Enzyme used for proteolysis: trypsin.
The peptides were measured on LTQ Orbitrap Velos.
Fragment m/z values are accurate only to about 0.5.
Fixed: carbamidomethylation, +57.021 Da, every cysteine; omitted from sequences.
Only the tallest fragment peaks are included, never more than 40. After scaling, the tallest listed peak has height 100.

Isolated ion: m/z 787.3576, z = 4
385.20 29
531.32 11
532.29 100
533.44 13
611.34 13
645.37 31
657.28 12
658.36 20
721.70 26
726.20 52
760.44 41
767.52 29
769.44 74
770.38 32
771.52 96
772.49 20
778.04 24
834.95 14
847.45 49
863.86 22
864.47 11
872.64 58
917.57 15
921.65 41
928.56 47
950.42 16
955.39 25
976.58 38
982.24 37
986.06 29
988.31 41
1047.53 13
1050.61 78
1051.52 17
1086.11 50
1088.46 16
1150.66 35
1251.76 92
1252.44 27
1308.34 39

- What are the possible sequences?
  ALVLDCHYPEDEVGQEDEAESDIFSIR[Label:13C(6)15N(4)]
ID confidence: 99%

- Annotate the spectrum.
  385.20: y3
532.29: y4
533.44: y4 isotope
645.37: y5
657.28: b11^2+
721.70: b12^2+
760.44: y6
771.52: b13^2+
847.45: y7
863.86: b15^2+
917.57: y16^2+
928.56: b16^2+
955.39: y24^3+ or b8-NH3
976.58: y8
986.06: b17^2+
988.31: y25^3+
1047.53: y9
1050.61: b18^2+
1086.11: b19^2+
1088.46: y19^2+
1150.66: b20^2+
1251.76: b22^2+
1308.34: b23^2+

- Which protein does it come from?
  Complement component 1 Q subcomponent-binding protein, mitochondrial (C1QBP, Q07021), residues 181 to 207.

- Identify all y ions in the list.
  y3, y4, y5, y6, y7, y8, y9, y16, y19 and y25.

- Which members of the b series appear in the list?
  b11, b12, b13, b15, b16, b17, b18, b19, b20, b22 and b23.